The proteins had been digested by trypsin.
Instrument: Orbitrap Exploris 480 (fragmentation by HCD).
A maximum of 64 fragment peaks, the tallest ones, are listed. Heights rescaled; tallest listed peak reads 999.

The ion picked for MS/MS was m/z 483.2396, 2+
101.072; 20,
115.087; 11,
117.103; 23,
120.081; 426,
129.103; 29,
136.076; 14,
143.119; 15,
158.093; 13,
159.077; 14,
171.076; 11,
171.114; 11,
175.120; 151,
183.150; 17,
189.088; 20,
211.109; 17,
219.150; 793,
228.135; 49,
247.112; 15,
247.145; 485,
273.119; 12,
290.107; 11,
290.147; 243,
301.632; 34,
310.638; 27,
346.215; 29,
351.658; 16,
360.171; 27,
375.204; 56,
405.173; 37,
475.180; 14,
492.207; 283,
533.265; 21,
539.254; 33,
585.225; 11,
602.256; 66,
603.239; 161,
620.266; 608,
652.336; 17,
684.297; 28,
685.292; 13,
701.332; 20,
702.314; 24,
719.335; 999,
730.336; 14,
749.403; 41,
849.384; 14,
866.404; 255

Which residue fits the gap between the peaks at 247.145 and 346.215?
The separation is 99.070, consistent with valine (V) at residue mass 99.068.

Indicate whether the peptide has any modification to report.
No.

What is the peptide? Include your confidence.
VFVQSDDR [confident, 99%]

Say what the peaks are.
{"immonium Q": 101.072, "immonium F": 120.081, "y1-NH3": 158.093, "y1": 175.120, "a2": 219.150, "internal VQ": 228.135, "b2": 247.145, "y2-NH3": 273.119, "y2": 290.147, "y5-H2O 2+": 301.632, "y5 2+": 310.638, "b3": 346.215, "y6-NH3 2+": 351.658, "y6 2+": 360.171, "internal FVQ": 375.204, "y3": 405.173, "y4-NH3": 475.180, "y4": 492.207, "y5-H2O": 602.256, "y5-NH3": 603.239, "y5": 620.266, "y6-NH3": 702.314, "y6": 719.335, "y7-NH3": 849.384, "y7": 866.404}

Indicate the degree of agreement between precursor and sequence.
Calc. m/z 483.2380, error +3.3 ppm.

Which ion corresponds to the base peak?
You are looking at y6 at m/z 719.335, which corresponds to the last 6 residues (VQSDDR), charge 1+.

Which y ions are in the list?
y1, y2, y3, y4, y5, y6 and y7.

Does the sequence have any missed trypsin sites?
It has none.